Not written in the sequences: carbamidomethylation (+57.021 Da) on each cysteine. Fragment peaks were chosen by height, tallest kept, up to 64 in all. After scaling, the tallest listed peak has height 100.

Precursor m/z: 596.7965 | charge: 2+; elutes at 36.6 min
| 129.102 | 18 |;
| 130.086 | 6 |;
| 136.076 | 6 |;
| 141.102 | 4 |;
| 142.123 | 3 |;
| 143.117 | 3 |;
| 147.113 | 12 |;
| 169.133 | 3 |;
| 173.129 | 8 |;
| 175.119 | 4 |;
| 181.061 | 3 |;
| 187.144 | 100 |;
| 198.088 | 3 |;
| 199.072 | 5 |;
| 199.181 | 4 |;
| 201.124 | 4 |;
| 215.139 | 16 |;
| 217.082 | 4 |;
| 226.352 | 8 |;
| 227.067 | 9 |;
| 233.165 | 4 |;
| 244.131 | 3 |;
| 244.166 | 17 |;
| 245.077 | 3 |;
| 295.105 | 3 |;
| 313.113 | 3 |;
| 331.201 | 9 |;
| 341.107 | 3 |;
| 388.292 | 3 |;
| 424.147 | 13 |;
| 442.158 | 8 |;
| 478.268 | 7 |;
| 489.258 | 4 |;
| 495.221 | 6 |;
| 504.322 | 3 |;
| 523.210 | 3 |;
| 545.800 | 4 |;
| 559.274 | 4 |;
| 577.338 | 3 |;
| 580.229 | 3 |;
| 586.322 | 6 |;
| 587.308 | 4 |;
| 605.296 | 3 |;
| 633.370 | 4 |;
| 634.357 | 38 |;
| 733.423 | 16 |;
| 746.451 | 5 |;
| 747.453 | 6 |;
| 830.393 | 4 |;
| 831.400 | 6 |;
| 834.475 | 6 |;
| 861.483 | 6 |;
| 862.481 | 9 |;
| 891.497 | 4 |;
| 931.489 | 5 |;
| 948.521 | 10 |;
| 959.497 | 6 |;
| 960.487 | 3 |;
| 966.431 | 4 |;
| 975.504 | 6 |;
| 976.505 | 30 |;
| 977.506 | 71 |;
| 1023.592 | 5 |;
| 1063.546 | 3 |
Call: EDGGTVGVFSPK
Confidence: almost certain, 99%
Also possible: -
Modifications: none
Elemental formula: C52H81N13O19
Share of listed intensity explained: 31%
Cleavages seen: 11 of 11
Source protein: Kinesin-like protein KIF1C (KIF1C, O43896)
Residues: 485-496
Protein's organism: Homo sapiens
Order not shown by the fragments: none
Annotation:
129.102  y1-H2O+
130.086  y1-NH3+
147.113  y1+
217.082  a2+
227.067  b2-H2O+
244.166  y2+
245.077  b2+
331.201  y3+
341.107  b4-H2O+
442.158  b5-H2O+
478.268  y4+
577.338  y5+
634.357  y6+
733.423  y7+
834.475  y8+
891.497  y9+
931.489  y10-NH3+
948.521  y10+
1063.546  y11+

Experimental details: This sample is of Homo sapiens origin. Sample conditions: strain: MCF7; material: cells; extract: pan-14-3-3 immunoprecipitation. Proteins were cut into peptides with trypsin. Acquisition: HCD on Orbitrap Exploris 480.